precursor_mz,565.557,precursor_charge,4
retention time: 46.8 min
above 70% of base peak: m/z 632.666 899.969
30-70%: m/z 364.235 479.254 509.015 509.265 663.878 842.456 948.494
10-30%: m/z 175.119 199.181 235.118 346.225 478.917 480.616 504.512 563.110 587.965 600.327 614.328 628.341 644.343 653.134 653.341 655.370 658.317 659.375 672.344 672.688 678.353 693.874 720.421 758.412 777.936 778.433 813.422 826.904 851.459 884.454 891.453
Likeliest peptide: LIHPDEDISLEERRAQLPK (90%)
Chemical formula: C98H163N29O32 | Monoisotopic mass: 2258.2019 Da | Intensity explained: 64% | Bond coverage: 8 of 18 | Residues the ladder does not order: S9-L17, P18-K19
Peaks accounted for: 199.181 is a2, 235.118 is HP internal, 346.225 is b3-H2O, 364.235 is b3, 480.616 is y12+++, 509.015 is y17++++, 509.265 is y17++++ 13C, 632.666 is y16+++, 655.370 is y11-NH3++, 663.878 is y11++, 672.688 is b17+++, 678.353 is y17+++, 720.421 is y12++, 777.936 is y13++, 778.433 is y13++ 13C, 842.456 is y14++, 891.453 is y15-NH3++, 899.969 is y15++, 948.494 is y16++

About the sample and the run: The sample material stems from Mus musculus. The sample: strain: NRAS-mutated mouse melanoma cells; material: cultured melanoma cells; medium: HAM F-12 with 10% fetal bovine serum; extract: anti-ARAF immunoprecipitation, on-bead tryptic digest. Proteins were cut into peptides with trypsin. How were the spectra acquired? On Q Exactive HF-X, using HCD.